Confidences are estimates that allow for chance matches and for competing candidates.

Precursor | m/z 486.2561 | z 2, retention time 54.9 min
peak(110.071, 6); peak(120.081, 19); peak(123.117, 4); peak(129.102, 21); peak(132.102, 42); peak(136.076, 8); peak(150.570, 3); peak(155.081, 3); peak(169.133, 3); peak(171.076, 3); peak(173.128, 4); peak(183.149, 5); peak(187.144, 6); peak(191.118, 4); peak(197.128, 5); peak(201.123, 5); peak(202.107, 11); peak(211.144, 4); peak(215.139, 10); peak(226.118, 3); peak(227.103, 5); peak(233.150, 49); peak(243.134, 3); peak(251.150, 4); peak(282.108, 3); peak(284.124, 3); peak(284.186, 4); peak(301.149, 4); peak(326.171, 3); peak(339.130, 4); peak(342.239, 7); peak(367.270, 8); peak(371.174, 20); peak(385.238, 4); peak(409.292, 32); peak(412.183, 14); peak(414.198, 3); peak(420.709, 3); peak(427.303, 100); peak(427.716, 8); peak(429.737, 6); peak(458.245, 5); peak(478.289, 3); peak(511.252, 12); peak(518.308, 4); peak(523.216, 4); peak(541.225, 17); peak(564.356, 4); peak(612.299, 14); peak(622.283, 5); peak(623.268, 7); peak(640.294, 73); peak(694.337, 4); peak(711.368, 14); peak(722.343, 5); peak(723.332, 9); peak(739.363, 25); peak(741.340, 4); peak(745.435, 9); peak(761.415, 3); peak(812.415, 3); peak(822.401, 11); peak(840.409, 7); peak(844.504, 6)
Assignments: 132.102 y1+ +L, 233.150 y2+ +T, 197.128 b2+ +VP, 326.171 b3+ +E, 511.252 b5+ +GQ, 640.294 b6+ +E, 739.363 b7+ +V, 840.409 b8+ +T, 215.139 y2-H2O+, 622.283 b6-H2O+, 623.268 b6-NH3+, 822.401 b8-H2O+, 169.133 a2+, 612.299 a6+, 711.368 a7+, 812.415 a8+, 284.124 int PEG, 412.183 int PEGQ, 414.198 int GQEV, 541.225 int PEGQE
Assignment: VPEGQEVTL - fairly high, 90% / PGDQIEVTL - very low, 5%
The fragments do not clearly separate these candidates.
Molecular formula: C42H70N10O16 | Monoisotopic mass: 970.4971 Da | Backbone bonds with an ion: 6 of 8 | Protein's organism: Homo sapiens | Order not fixed by the main ion series: V1-P2, G4-Q5

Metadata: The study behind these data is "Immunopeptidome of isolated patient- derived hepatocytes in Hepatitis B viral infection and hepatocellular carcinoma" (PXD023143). This sample is of Homo sapiens origin. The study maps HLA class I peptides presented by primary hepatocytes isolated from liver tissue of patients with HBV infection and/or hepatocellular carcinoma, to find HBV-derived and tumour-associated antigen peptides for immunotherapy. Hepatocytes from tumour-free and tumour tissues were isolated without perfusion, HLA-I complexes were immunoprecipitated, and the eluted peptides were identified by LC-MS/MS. Recorded for this sample: extract: HLA-I bound peptides (immunoprecipitation). The peptides went into the measurement without being digested by a protease. Peptides were fragmented with HCD and the spectra were recorded on Orbitrap Fusion Lumos.